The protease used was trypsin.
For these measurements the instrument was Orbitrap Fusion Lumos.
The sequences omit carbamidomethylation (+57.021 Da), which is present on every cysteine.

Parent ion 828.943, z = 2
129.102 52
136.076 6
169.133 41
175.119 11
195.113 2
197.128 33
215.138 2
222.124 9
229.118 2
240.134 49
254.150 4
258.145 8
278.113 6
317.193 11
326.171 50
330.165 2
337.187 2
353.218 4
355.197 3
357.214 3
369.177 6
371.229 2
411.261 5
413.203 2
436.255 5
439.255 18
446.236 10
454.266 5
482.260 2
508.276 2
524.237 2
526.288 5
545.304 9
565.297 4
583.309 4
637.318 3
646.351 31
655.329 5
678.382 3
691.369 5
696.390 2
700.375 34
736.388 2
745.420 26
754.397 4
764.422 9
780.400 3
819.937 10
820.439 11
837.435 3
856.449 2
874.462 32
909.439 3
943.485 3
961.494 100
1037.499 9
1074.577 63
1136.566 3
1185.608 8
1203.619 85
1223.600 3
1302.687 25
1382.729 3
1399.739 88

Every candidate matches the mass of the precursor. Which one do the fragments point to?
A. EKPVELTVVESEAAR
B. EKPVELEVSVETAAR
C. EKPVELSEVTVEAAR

C: EKPVELSEVTVEAAR. b and y ion matches: 15 for A, 15 for B and 19 for C.

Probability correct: 99%
Fragment assignments:
961.494,y9
1399.739,y13
1203.619,y11
1074.577,y10
326.171,int. PVE
240.134,b2-H2O
169.133,int. PV-CO
700.375,y13++
197.128,int. PV
874.462,y8
646.351,y6
745.420,y7
1302.687,y12
439.255,int. PVEL
820.439,precursor-H2O++ M+1
175.119,y1
317.193,y3
819.937,precursor-H2O++
446.236,y4
545.304,y5
764.422,y14++
1185.608,y11-H2O
258.145,b2
691.369,y13-H2O++
526.288,int. PVELS
655.329,int. PVELSE
454.266,b4
436.255,b4-H2O
583.309,b5
565.297,b5-H2O
943.485,y9-H2O
678.382,b6-H2O
355.197,b3
330.165,int. ELS
696.390,b6
337.187,b3-H2O
856.449,y8-H2O
229.118,int. VE